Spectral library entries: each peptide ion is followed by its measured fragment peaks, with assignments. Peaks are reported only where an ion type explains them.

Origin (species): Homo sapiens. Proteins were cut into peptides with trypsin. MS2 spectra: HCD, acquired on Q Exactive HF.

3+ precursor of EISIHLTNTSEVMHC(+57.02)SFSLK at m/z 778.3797
215.139 <1.000> "a2"
878.419 <0.953> "y7"
147.113 <0.786> "y1"
129.102 <0.630> "y1-H2O"
1009.455 <0.606> "y8"
945.946 <0.589> "y16(2+)"
130.086 <0.587> "y1-NH3"
772.377 <0.553> "precursor-H2O(3+)"
312.155 <0.551> "b3-H2O"
741.359 <0.544> "y6"
251.150 <0.481> "internal IH"
820.873 <0.445> "y14(2+)"
877.416 <0.413> "y15(2+)"
439.713 <0.393> "y7(2+)"
120.081 <0.328> "immonium F"
243.134 <0.279> "b2"
580.308 <0.278> "b5"
173.128 <0.278> "internal IS-CO"
1108.528 <0.267> "y9"
347.229 <0.256> "y3"
562.299 <0.250> "b5-H2O"
338.182 <0.237> "internal SIH"
330.165 <0.235> "b3"
223.155 <0.229> "internal IH-CO"
697.671 <0.220> "y18(3+)"
1225.607 <0.220> "b11"
260.197 <0.215> "y2"
581.330 <0.214> "y5"
1028.468 <0.185> "b18-H2O(2+)"
1207.597 <0.181> "b11-H2O"
1640.726 <0.169> "y14"
216.098 <0.160> "internal TN"
675.382 <0.158> "b6-H2O"
552.315 <0.154> "a5"
505.233 <0.151> "y8(2+)"
693.395 <0.142> "b6"
225.124 <0.139> "b2-H2O"
1046.005 <0.136> "y18(2+)"
183.113 <0.134> "internal IS-H2O"
662.806 <0.132> "y11(2+)"
201.124 <0.131> "internal IS"
937.443 <0.129> "y16-H2O(2+) 13C"
1324.662 <0.122> "b12"
890.473 <0.120> "b8-H2O"
1237.570 <0.116> "y10"
1085.509 <0.115> "b19-NH3(2+)"
451.267 <0.114> "internal ISIH"
425.240 <0.114> "b4-H2O"
868.911 <0.111> "y15-NH3(2+)"
770.352 <0.108> "y13(2+)"
991.520 <0.108> "b9-H2O"
554.769 <0.107> "y9(2+)"
1037.476 <0.104> "b18(2+)"
1425.643 <0.100> "y12"
936.938 <0.099> "y16-H2O(2+)"
494.299 <0.096> "y4"
207.113 <0.091> "internal SF-CO"
235.107 <0.086> "internal SF"
Match confidence: 99%

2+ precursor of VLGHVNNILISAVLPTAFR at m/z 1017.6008
961.547 <1.000> "y9"
1187.712 <0.888> "y11"
591.325 <0.878> "y5"
1528.883 <0.805> "y14"
407.239 <0.763> "b4"
1074.631 <0.694> "y10"
506.309 <0.608> "b5"
379.245 <0.483> "a4"
847.477 <0.400> "b8"
1627.946 <0.383> "y15"
1300.803 <0.305> "y12"
704.412 <0.298> "y6"
960.560 <0.291> "b9"
175.119 <0.289> "y1"
734.394 <0.289> "b7"
874.509 <0.270> "y8"
1414.827 <0.246> "y13"
478.313 <0.239> "a5"
803.476 <0.207> "y7"
830.447 <0.192> "b8-NH3"
1073.641 <0.176> "b10"
1009.081 <0.172> "precursor-NH3(2+)"
620.351 <0.163> "b6"
943.532 <0.143> "b9-NH3"
717.365 <0.129> "b7-NH3"
1330.772 <0.127> "b13"
1443.862 <0.127> "b14"
Match confidence: 99%